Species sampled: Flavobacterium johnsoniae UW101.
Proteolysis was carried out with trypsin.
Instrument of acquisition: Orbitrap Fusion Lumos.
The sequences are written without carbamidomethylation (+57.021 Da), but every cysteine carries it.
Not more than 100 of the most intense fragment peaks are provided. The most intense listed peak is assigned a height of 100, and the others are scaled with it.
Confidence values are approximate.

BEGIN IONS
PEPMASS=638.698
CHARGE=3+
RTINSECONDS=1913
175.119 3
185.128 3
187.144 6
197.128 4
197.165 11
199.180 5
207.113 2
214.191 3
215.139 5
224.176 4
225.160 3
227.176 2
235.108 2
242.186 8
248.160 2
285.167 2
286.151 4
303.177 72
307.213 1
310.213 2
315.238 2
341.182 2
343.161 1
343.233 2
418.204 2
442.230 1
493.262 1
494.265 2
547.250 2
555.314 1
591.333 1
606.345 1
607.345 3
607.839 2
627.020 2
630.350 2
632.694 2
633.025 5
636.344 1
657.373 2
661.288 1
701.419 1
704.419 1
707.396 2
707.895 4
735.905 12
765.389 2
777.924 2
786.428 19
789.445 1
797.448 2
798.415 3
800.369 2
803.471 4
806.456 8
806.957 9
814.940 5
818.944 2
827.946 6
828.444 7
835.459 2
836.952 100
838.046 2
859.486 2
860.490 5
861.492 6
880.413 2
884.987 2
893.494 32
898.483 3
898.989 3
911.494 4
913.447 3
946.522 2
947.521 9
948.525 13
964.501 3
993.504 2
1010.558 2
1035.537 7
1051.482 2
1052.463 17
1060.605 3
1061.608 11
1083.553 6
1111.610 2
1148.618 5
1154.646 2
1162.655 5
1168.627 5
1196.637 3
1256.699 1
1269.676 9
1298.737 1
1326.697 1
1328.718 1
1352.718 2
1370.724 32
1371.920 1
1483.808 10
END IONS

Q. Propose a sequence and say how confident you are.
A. KITTGTVLGIIRNEDQR (99%)

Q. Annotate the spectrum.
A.
836.952  y15++
303.177  y2
893.494  y16++
786.428  y14++
735.905  y13++
806.957  b15++ 13C
242.186  b2
806.456  b15++
828.444  y15-NH3++
187.144  int(IT-CO)
827.946  y15-H2O++
1083.553  y9-NH3
633.025  prec-NH3+++
215.139  int(IT)
224.176  b2-H2O
707.895  y12++ 13C
286.151  y2-NH3
197.128  int(IT-H2O)
225.160  b2-NH3
175.119  y1
913.447  y7-NH3
1196.637  y10-NH3
214.191  a2
884.987  y16-NH3++
632.694  prec-H2O+++
707.396  y12++
343.233  b3
285.167  y2-H2O
797.448  b15-H2O++
418.204  y3
547.250  y4
800.369  y6-NH3
315.238  a3
701.419  b7
661.288  y5
Likely co-fragmented peptide: LIGNDELGQYR, charge 2, m/z 639.33; its peaks: b2 227.176, y5 636.344, y6 765.389, y7 880.413, y9 1051.482